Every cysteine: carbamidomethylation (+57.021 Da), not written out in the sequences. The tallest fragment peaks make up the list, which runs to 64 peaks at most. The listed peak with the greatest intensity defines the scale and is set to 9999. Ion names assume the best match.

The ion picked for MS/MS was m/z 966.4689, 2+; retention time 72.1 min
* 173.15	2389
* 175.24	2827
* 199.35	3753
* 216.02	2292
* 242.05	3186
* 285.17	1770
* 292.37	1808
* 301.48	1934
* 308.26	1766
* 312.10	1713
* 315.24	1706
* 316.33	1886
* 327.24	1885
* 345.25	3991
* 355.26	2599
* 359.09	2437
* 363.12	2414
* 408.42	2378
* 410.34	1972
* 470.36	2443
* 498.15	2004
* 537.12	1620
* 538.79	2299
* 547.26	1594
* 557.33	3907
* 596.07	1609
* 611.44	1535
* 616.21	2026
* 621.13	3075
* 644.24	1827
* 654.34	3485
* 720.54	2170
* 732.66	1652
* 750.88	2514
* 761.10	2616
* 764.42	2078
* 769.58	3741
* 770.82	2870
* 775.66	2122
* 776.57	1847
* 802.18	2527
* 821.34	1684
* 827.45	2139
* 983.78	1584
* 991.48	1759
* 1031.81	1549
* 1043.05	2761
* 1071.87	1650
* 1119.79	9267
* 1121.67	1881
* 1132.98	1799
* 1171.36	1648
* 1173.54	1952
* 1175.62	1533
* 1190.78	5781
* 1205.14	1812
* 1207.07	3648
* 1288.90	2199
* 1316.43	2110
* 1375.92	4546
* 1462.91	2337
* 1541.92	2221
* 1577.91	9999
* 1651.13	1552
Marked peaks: y1 175.24, y3 345.25, y5 547.26, y7 775.66, y11 1119.79, y12 1190.78, y12²⁺ 596.07, y15 1375.92, y16 1462.91, y17 1577.91, b3 242.05, b4 355.26, b5 470.36, b6 557.33, b8-NH3 654.34, y3-H2O or a4 327.24
Peptide call: AGLIN(deam)SGGAAGGETDLSDAVR
Reliability: confident
Modifications: deamidation on N5; Elemental formula: C78H130N24O33; Calculated monoisotopic mass: 1930.9232 Da; Mass error: +0.0 ppm; Cleavages seen: 10 of 20; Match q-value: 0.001; Order not shown by the fragments: A1-L3, G7-A9, G11-T14, D15-L16, S17-D18, A19-V20

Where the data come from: Digestion: trypsin. Acquired with HCD fragmentation. Expect fragment mass errors of up to 0.5 m/z.